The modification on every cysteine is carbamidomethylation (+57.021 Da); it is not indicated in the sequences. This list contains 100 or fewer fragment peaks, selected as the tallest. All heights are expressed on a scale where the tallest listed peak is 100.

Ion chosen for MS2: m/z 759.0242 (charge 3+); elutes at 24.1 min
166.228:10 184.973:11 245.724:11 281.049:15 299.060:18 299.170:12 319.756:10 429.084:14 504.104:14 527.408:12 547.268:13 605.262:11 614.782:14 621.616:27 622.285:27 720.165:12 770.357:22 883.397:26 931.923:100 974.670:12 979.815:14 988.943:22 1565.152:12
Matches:
* AVQNPPEGTAEDQKGGAAYTDR: 60%
Peaks accounted for: y15++ at 770.357 | y17++ +PE at 883.397 | y18++ +P at 931.923 | y19++ +N at 988.943 | b3 +AVQ at 299.170

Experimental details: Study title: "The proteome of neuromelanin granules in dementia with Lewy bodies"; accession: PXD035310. The specimen is from Homo sapiens. The peptides come from proteins digested with trypsin. Instrument: Orbitrap Fusion Lumos; fragmentation: HCD.